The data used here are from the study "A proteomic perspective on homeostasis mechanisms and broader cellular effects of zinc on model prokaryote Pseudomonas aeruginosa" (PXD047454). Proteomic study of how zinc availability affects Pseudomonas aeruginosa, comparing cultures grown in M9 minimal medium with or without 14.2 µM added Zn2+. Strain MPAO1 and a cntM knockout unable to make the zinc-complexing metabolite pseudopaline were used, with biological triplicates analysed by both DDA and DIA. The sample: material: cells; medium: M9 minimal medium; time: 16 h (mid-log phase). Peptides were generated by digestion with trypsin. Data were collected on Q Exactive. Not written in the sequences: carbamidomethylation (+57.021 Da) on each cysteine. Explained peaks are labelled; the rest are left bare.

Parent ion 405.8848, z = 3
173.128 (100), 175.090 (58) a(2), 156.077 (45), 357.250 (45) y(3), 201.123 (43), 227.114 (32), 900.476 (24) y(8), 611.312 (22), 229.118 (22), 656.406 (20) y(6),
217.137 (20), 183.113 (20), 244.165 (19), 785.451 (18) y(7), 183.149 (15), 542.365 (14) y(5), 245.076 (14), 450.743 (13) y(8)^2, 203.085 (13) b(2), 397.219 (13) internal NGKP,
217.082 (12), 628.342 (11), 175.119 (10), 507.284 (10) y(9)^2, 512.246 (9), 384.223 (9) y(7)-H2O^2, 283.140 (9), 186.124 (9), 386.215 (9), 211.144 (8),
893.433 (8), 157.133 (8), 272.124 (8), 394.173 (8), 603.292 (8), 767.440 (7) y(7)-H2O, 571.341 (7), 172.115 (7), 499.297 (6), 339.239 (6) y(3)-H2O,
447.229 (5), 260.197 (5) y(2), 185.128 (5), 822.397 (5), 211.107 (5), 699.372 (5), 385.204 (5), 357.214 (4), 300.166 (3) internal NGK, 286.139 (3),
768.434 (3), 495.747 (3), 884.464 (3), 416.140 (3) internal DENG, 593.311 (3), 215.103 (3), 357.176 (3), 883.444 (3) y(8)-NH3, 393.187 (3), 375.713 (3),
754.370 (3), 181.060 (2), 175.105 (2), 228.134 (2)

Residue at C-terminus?
Lysine [K].

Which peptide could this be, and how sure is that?
* AMLDENGKPIK (prob. 99%)

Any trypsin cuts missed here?
Zero missed sites.

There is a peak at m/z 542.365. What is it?
The m/z 542.365 peak is y(5), meaning the last 5 residues (GKPIK), charge 1+.